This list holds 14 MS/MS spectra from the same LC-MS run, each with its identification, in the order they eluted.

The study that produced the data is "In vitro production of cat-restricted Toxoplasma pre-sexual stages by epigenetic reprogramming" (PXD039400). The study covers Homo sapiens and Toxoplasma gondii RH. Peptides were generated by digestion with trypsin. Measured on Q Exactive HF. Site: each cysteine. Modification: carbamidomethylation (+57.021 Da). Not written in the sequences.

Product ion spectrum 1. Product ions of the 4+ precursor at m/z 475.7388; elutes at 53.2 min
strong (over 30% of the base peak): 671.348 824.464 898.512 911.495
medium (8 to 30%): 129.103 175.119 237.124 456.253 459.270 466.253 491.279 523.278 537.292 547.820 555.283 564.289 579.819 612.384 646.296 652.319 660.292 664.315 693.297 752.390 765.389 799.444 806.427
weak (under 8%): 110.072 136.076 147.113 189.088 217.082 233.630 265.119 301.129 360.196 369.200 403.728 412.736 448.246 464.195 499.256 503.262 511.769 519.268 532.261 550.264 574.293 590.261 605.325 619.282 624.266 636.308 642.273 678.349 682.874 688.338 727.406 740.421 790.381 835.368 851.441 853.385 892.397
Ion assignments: 110.072 imm H | 129.103 y1-H2O | 147.113 y1 | 403.728 y7-H2O 2+ | 412.736 y7 2+ | 456.253 y8 2+ | 511.769 y9-H2O 2+ | 550.264 internal-PDHSL | 555.283 y10-H2O 2+ | 564.289 y10 2+ | 612.384 y5 | 642.273 b7-H2O | 660.292 b7 | 671.348 y12 2+ | 727.406 y6 | 824.464 y7 | 911.495 y8
Proposed peptide: GGLDSETLSESPDHSLKK
Certainty: 90%
Precursor neutral mass: 1898.926 Da
Further peaks fit a co-eluting peptide: TYIM(+15.99)VKPDGVQR, charge 3, m/z 474.92; its peaks: 175.119 y1 | 265.119 b2 | 459.270 y4 | 574.293 y5 | 799.444 y7 | 898.512 y8

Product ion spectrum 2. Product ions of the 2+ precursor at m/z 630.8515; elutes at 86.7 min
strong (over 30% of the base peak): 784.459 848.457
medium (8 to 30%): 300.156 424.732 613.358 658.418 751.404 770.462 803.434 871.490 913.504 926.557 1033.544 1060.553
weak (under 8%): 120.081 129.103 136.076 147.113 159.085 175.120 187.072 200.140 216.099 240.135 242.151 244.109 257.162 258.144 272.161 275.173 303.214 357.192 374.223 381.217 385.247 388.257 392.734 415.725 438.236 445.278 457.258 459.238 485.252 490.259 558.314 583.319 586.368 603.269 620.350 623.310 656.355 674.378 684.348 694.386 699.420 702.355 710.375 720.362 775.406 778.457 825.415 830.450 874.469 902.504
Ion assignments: 129.103 y1-H2O | 147.113 y1 | 187.072 b2 | 240.135 internal-GSL-H2O | 258.144 internal-GSL | 272.161 a3 | 300.156 b3 | 392.734 y8-CH4SO 2+ | 415.725 y8-H2O 2+ | 424.732 y8 2+ | 694.386 y6 | 751.404 y7 | 784.459 y8-CH4SO | 830.450 y8-H2O | 848.457 y8
Proposed peptide: GEIIPGSLM(+15.99)TVK
Certainty: 98%
Precursor neutral mass: 1259.688 Da

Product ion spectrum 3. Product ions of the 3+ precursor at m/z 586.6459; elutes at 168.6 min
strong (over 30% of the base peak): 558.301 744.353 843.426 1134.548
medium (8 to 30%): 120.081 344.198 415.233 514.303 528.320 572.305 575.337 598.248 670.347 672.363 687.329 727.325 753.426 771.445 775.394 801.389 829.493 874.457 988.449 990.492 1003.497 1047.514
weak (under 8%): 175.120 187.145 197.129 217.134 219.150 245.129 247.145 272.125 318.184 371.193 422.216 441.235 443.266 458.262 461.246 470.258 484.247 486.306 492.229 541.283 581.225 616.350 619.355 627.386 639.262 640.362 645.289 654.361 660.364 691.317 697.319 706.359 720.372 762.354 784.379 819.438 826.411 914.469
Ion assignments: 120.081 imm F | 175.120 y1 | 371.193 b4 | 461.246 y4 | 470.258 b5 | 558.301 y5 | 801.389 y7 | 914.469 y8
Proposed peptide: VVDGVVQFLQDPASQR
Certainty: 90%
Precursor neutral mass: 1756.916 Da

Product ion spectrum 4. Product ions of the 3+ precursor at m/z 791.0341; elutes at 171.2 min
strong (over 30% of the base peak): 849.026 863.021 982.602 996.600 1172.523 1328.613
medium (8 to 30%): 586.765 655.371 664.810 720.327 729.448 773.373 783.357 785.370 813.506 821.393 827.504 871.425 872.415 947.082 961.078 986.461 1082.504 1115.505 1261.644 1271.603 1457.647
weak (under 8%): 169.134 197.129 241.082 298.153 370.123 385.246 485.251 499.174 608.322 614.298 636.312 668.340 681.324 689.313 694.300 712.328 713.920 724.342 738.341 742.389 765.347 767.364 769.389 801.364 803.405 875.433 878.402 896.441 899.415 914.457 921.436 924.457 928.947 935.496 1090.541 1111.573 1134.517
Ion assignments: 241.082 b2-NH3 | 370.123 b3-NH3 | 485.251 y3 | 586.765 y9 2+ | 614.298 y4 | 664.810 y11 2+ | 720.327 y12-H2O 2+ | 742.389 y5 | 773.373 a7 | 783.357 b7-H2O | 801.364 b7 | 821.393 y14 2+ | 871.425 y6 | 896.441 b8-H2O | 986.461 y7 | 1082.504 b10-H2O | 1115.505 y8 | 1172.523 y9 | 1271.603 y10 | 1328.613 y11 | 1457.647 y12
Proposed peptide: QEEELTALEGVGEDEKEYFR
Certainty: 90%
Precursor neutral mass: 2370.080 Da

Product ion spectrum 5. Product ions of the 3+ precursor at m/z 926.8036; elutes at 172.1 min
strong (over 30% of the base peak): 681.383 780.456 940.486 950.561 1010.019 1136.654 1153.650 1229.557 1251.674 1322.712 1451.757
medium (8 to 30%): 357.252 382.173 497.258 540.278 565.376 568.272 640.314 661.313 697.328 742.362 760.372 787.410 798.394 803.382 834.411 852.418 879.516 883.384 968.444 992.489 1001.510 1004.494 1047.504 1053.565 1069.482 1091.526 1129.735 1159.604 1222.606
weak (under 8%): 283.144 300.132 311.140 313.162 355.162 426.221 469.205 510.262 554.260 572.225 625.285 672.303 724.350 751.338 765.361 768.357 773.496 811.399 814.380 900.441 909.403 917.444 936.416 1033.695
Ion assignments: 355.162 internal-PQE | 426.221 y4 | 469.205 internal-PQEN | 497.258 y5 | 568.272 internal-PQENV | 661.313 b6 | 681.383 y7 | 742.362 b7-H2O | 760.372 b7 | 780.456 y8 | 879.516 y9 | 950.561 y10 | 968.444 b9-NH3 | 1001.510 y20-NH3 2+ | 1010.019 y20 2+ | 1136.654 y12 | 1251.674 y13 | 1322.712 y14 | 1451.757 y15
Proposed peptide: LETTTDVPQENVEADSVAVVAIAHGGR
Certainty: 90%
Precursor neutral mass: 2777.389 Da

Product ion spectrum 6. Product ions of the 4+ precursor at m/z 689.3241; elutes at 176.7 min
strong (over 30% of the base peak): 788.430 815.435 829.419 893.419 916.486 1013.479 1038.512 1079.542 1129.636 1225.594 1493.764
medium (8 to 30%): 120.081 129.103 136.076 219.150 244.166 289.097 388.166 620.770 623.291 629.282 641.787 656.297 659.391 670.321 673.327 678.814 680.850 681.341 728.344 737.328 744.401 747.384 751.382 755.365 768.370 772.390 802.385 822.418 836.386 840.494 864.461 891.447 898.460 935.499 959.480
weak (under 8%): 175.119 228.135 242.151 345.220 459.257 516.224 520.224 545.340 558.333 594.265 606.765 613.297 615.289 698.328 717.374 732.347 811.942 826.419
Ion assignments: 120.081 imm F | 175.119 y1 | 520.224 b9 2+ | 620.770 b11-NH3 2+ | 623.291 y5 | 629.282 b11 2+ | 641.787 y12-NH3 2+ | 673.327 b19 3+ | 678.814 b12 2+ | 728.344 b13 2+ | 737.328 y6 | 829.419 y8-CH4SO | 836.386 y7 | 893.419 y8
Proposed peptide: DVKDHSNENFAVVFGAMGVNM(+15.99)ETAR
Certainty: 90%
Precursor neutral mass: 2753.267 Da

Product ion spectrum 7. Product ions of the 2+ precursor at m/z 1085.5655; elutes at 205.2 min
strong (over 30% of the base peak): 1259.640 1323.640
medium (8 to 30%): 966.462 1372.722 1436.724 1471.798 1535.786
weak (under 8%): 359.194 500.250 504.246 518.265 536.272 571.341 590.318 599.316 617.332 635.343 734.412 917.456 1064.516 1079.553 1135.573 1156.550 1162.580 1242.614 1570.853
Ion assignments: 359.194 internal-STAV | 518.265 b5-H2O | 536.272 b5 | 617.332 b6-H2O | 635.343 b6 | 734.412 b7 | 966.462 y9 | 1079.553 y10 | 1162.580 y11-CH4SO | 1259.640 y12-CH4SO | 1323.640 y12 | 1372.722 y13-CH4SO | 1436.724 y13 | 1471.798 y14-CH4SO | 1535.786 y14 | 1570.853 y15-CH4SO
Proposed peptide: YLSTAVVLPM(+15.99)LPSSNTASFR
Certainty: 90%
Precursor neutral mass: 2169.116 Da

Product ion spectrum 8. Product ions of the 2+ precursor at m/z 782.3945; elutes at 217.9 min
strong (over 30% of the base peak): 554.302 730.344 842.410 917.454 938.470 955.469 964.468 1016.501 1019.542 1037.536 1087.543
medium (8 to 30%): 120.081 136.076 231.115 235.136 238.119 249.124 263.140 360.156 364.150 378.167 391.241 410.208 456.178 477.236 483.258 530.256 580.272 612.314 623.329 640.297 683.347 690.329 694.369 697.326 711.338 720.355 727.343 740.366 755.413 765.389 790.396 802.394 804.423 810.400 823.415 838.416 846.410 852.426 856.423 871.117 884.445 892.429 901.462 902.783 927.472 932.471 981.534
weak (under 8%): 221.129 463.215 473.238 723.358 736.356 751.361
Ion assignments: 120.081 imm F | 136.076 imm Y | 221.129 a2 | 231.115 b2-H2O | 249.124 b2 | 360.156 b3-H2O | 364.150 internal-AYE | 378.167 b3 | 391.241 y3 | 456.178 internal-YEY | 477.236 b4 | 530.256 b5-H2O | 554.302 y4 | 683.347 y5 | 846.410 y6 | 917.454 y7 | 1016.501 y8 | 1087.543 y9
Proposed peptide: FTEVAVAYEYLMK
Certainty: 99%
Precursor neutral mass: 1562.774 Da

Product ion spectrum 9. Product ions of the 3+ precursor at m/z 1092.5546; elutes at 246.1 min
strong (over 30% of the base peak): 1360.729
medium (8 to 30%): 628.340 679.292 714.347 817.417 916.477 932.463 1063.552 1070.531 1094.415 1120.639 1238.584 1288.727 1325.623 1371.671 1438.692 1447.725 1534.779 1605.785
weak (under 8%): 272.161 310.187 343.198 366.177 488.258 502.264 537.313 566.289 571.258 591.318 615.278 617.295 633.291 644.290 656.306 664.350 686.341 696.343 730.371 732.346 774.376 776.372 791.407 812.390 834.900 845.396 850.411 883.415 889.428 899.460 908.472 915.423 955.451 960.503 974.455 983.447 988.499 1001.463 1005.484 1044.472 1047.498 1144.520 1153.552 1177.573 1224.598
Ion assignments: 272.161 b3 | 343.198 b4 | 488.258 y4 | 617.295 y5 | 730.371 y6 | 817.417 y7 | 899.460 y8-NH3 | 908.472 b11-H2O | 916.477 y8 | 1063.552 y9 | 1360.729 y12 | 1534.779 y14
Proposed peptide: SALAPSAVAGTVEADSATAASSPSLFVSLEQGQR
Certainty: 90%
Precursor neutral mass: 3274.642 Da

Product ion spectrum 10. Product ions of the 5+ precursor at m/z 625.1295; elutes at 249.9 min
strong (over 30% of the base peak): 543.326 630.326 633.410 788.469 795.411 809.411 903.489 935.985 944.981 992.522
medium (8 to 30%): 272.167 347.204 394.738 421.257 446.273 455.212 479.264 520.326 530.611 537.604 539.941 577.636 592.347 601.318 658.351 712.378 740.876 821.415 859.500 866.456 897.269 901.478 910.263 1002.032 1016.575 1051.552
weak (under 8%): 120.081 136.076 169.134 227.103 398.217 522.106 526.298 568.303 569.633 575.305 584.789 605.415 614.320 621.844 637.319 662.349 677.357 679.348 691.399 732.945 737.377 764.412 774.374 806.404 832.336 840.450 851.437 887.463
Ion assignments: 120.081 imm F | 136.076 imm Y | 272.167 y5 2+ | 347.204 y3 | 398.217 b3 | 446.273 y4 | 526.298 y5-NH3 | 539.941 b14 3+ | 543.326 y5 | 577.636 b15 3+ | 584.789 b9 2+ | 601.318 b16 3+ | 614.320 y18 3+ | 630.326 b17 3+ | 637.319 b5-H2O | 658.351 y6 | 712.378 b12 2+ | 740.876 b13 2+ | 809.411 b14 2+ | 821.415 y7 | 901.478 b16 2+ | 935.985 b17-H2O 2+ | 944.981 b17 2+ | 992.522 b18-H2O 2+
Proposed peptide: LFHQELDRELAAGHIASLVAEYDPVATR
Certainty: 99%
Precursor neutral mass: 3120.611 Da
Further peaks fit a co-eluting peptide: HIVAVLPEIDPVLFQGK, charge 3, m/z 625.70; its peaks: 421.257 b4 | 479.264 y4 | 520.326 b5 | 592.347 y5 | 633.410 b6 | 788.469 y7 | 859.500 b8 | 903.489 y8 | 1016.575 y9

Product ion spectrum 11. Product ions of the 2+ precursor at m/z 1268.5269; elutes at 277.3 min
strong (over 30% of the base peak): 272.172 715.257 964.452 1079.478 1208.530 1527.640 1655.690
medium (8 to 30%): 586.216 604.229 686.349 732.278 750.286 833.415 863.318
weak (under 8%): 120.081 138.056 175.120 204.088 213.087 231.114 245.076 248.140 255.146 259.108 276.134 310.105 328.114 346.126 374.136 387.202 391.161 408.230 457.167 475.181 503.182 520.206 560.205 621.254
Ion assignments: 120.081 imm F | 175.120 y1 | 213.087 internal-DP | 245.076 internal-DE | 248.140 a2 | 255.146 y2-NH3 | 259.108 b2-NH3 | 272.172 y2 | 276.134 b2 | 328.114 internal-DET-H2O | 346.126 internal-DET | 374.136 b3-NH3 | 387.202 y3 | 391.161 b3 | 503.182 b4-NH3 | 520.206 b4 | 604.229 b5-NH3 | 621.254 b5 | 686.349 y6 | 732.278 b6-H2O | 750.286 b6 | 833.415 y7 | 863.318 b7-H2O | 964.452 y8 | 1079.478 y9 | 1208.530 y10 | 1527.640 y13 | 1655.690 y14
Proposed peptide: QFDETEMQSTMEDMFGLEDPR
Certainty: 99%
Precursor neutral mass: 2535.039 Da

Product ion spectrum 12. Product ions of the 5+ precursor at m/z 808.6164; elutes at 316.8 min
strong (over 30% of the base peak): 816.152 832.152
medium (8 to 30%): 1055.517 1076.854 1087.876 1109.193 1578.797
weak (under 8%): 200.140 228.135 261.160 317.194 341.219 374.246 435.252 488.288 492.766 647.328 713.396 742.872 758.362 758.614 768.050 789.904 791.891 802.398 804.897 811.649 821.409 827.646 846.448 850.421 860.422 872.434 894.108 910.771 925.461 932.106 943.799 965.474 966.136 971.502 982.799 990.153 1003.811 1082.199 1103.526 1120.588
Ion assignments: 200.140 a2 | 228.135 b2 | 317.194 y3 | 341.219 b3 | 435.252 y8 2+ | 488.288 b4 | 492.766 y9 2+ | 713.396 y7 | 932.106 y24 3+ | 1076.854 y28 3+
Proposed peptide: NLLFLLPPTHVDM(+15.99)ETFVDEIGRFPQEDRPLADAAR
Certainty: 90%
Precursor neutral mass: 4038.046 Da

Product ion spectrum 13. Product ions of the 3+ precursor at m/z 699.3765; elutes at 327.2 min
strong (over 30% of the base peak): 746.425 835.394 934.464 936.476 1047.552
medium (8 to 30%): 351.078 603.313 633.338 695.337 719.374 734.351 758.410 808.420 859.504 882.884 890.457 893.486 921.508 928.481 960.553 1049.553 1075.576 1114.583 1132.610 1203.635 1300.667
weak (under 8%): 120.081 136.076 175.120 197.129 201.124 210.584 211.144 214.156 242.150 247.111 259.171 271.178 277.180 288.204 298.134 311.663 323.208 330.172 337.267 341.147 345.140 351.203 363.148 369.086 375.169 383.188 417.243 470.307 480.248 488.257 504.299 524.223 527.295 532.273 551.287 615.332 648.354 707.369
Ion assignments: 175.120 y1 | 201.124 internal-VT | 211.144 internal-LP | 214.156 a2 | 242.150 b2 | 271.178 y2-NH3 | 288.204 y2 | 345.140 internal-EASG | 351.203 internal-PPGV | 417.243 y3 | 480.248 internal-PPGVE | 532.273 y4 | 603.313 y5 | 734.351 y6 | 835.394 y7 | 934.464 y8 | 936.476 b10 | 1047.552 y9 | 1049.553 b11
Proposed peptide: QLPPGVEASGILVTMADELR
Certainty: 98%
Precursor neutral mass: 2095.108 Da

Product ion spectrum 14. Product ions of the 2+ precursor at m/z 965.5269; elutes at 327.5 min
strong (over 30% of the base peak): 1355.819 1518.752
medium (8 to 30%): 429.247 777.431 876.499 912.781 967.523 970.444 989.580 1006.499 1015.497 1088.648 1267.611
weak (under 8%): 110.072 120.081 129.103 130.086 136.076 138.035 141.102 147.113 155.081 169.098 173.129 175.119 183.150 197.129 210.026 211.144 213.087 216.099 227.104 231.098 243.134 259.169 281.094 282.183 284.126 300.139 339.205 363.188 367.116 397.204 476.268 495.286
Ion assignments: 129.103 y1-H2O | 130.086 y1-NH3 | 147.113 y1 | 216.099 b2 | 363.188 y3 | 397.204 internal-EGPL | 476.268 y4 | 495.286 y9 2+ | 777.431 y7 | 876.499 y8 | 989.580 y9 | 1088.648 y10 | 1355.819 y13
Proposed peptide: QSTEEGPLVLVTTVLSEK
Certainty: 99%
Precursor neutral mass: 1929.039 Da